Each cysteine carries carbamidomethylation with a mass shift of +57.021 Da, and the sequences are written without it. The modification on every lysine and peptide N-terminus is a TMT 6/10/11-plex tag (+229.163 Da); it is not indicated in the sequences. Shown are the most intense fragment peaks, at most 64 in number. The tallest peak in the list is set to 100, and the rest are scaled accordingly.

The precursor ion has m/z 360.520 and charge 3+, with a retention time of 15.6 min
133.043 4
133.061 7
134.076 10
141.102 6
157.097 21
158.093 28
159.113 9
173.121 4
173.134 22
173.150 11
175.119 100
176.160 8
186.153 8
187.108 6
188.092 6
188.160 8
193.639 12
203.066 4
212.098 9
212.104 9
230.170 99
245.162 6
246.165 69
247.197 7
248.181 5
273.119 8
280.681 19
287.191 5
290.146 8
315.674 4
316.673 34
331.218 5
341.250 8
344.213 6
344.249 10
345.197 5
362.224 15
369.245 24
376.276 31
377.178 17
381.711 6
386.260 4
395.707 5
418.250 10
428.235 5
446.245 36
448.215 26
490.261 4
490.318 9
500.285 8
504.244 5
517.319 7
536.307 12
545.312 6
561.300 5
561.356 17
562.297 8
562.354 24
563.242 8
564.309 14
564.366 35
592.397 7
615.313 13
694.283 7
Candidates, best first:
#1 RMDASDR - 0.99
PTMs: only the fixed ones
Matched intensity: 39%
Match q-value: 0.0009
Protein match: Aldehyde dehydrogenase, mitochondrial (Aldh2, P47738)
Location: 97-103
Organism: Mus musculus
Measured neutral mass: 1078.538 Da
Annotation:
  158.093 y1-NH3+
  175.119 y1+
  193.639 b1++
  230.170 tag ion
  273.119 y2-NH3+
  290.146 y2+
  316.673 b3++
  377.178 y3+
  395.707 b5++
  448.215 y4+
  500.285 b2-NH3+
  563.242 y5+
  615.313 b3-NH3+
  694.283 y6+

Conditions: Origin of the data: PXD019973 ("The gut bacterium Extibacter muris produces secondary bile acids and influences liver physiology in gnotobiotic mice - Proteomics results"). The sample was prepared from Mus musculus. Conditions of this sample: material: liver. Cleaved with trypsin. The measurements were made on Q Exactive HF.